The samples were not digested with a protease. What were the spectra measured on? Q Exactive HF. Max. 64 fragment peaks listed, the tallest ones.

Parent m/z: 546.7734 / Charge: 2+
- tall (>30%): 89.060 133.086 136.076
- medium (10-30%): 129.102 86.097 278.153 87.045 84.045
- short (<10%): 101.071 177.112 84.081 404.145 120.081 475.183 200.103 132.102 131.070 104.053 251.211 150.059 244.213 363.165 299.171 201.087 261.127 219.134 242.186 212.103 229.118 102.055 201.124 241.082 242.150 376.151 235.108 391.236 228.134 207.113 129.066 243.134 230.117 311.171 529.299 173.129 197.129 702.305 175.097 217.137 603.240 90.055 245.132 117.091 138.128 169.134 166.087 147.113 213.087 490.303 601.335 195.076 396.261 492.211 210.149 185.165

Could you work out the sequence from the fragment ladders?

The neutral mass is 1091.532 Da for the 2+ precursor at m/z 546.7734.

From a start of water plus a proton (19.018), the y ions read from the C-terminal end:
y1 150.059: +131.041 = M
y2 278.153: +128.094 = K
y3 391.236: +113.083 = L/I
y4 490.303: +99.067 = V
Remaining mass between the last y ion and MH+: 602.24 = a gap, left open

Start at 1.007 (a proton) and follow the b series from the N-terminus:
b2 241.082: +240.075 = a gap (could be C + H, in either order)
b3 404.145: +163.063 = Y
b4 475.183: +71.038 = A
b5 603.240: +128.057 = Q
b6 702.305: +99.065 = V
The whole peptide (MH+ - H2O) lies 372.22 above the last b ion, matching a gap, left open

That gives [240.075 Da]YAQVLKM; these steps do not settle the rest. I and L are not distinguished.

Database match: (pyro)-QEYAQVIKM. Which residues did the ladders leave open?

- (pyro)-QE: calculated 240.075, observed 240.075
Calculated mass 1091.532 Da; observed 1091.532 Da.

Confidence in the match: 99%
Peak annotations: 84.045 [a_1], 84.081 [Imm-K-NH3], 86.097 [Imm-L/I], 101.071 [Imm-Q], 102.055 [Imm-E], 104.053 [Imm-M], 136.076 [Imm-Y], 150.059 [y_1], 213.087 [a_2], 241.082 [b_2], 261.127 [y_2-NH3], 278.153 [y_2], 299.171 [int AQV], 363.165 [int YAQ], 376.151 [a_3], 391.236 [y_3], 404.145 [b_3], 475.183 [b_4], 490.303 [y_4], 492.211 [int EYAQ], 601.335 [y_5-NH3], 603.240 [b_5], 702.305 [b_6]